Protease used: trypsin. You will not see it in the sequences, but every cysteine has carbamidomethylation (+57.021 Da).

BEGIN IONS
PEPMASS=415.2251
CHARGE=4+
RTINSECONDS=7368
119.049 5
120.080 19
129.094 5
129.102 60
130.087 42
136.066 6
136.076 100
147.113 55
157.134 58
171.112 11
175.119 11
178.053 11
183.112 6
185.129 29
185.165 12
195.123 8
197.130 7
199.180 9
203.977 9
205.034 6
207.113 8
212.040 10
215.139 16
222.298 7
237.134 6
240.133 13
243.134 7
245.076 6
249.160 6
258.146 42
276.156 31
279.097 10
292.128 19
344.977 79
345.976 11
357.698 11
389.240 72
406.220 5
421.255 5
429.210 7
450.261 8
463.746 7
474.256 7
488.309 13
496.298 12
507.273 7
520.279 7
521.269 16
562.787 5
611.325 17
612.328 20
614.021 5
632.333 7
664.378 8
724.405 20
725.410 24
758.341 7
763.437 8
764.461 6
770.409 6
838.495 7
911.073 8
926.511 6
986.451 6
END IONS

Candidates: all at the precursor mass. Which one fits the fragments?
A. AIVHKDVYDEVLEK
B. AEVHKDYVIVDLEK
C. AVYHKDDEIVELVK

AIVHKDVYDEVLEK, candidate A. Matched b and y ions stand at 10 for A, 4 for B and 3 for C.

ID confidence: 99%
Peak annotations: 129.102 is y(1)-H2O; 130.087 is y(1)-NH3; 136.076 is immonium Y; 147.113 is y(1); 157.134 is a(2); 185.129 is b(2); 195.123 is y(3)^2; 215.139 is int(LE-CO); 237.134 is int(VH); 243.134 is int(LE); 245.076 is int(DE); 258.146 is y(2)-H2O; 276.156 is y(2); 279.097 is int(YD); 389.240 is y(3); 421.255 is b(4); 488.309 is y(4); 521.269 is b(9)^2; 664.378 is b(6); 926.511 is b(8)